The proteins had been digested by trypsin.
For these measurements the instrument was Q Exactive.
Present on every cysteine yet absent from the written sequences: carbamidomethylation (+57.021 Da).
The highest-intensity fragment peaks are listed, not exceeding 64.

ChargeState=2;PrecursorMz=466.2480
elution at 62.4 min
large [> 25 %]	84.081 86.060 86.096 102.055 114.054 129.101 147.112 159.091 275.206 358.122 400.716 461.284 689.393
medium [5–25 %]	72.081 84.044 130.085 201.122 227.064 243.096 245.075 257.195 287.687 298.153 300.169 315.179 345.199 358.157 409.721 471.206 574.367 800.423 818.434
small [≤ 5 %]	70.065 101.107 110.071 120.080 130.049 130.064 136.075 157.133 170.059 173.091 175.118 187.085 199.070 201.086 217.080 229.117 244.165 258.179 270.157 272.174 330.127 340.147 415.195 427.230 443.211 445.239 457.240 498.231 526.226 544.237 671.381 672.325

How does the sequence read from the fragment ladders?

Precursor m/z 466.2480, charge 2+, neutral mass 930.481 Da.

y ions, from the C-terminus, starting at water plus a proton (19.018):
y1 147.112: +128.094 = K
y2 275.206: +128.094 = K
y3 461.284: +186.078 = W
y4 574.367: +113.083 = L/I
y5 689.393: +115.026 = D
y6 818.434: +129.041 = E
From the end of the y ladder to the whole peptide (MH+): 113.05 = A with the terminal +42.01

b-ion series, N-terminus onward, starting at 1.007 (a proton):
b1 114.054: +113.047 = A with the terminal +42.01
b2 243.096: +129.042 = E
b3 358.122: +115.026 = D
b4 471.206: +113.084 = L/I
What remains between the final b ion and the whole peptide (MH+, less water)? 442.27 = a gap (residues unknown)

Match: (ac)-AEDLWKK, calculated mass 930.481 Da. These steps cannot tell L from I.

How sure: 0.99
Annotated peaks:
  114.054 b1
  102.055 imm. E
  86.060 a1
  129.101 y1-H2O
  159.091 imm. W
  86.096 imm. L/I
  400.716 y6-H2O++
  275.206 y2
  147.112 y1
  84.081 imm. K-NH3
  689.393 y5
  358.122 b3
  461.284 y3
  245.075 internal ED
  130.085 y1-NH3
  818.434 y6
  315.179 internal WK
  574.367 y4
  243.096 b2
  84.044 imm. E-H2O
  358.157 internal EDL
  409.721 y6++
  227.064 internal ED-H2O
  257.195 y2-H2O
  800.423 y6-H2O
  287.687 y4++
  201.122 internal DL-CO
  471.206 b4
  345.199 y5++
  300.169 internal LW
  457.240 precursor-H2O++
  443.211 a4
  217.080 internal ED-CO
  101.107 imm. K
  544.237 internal EDLW
  415.195 internal DLW
  258.179 y2-NH3
  229.117 internal DL
  340.147 internal EDL-H2O
  272.174 internal LW-CO
  330.127 a3
  671.381 y5-H2O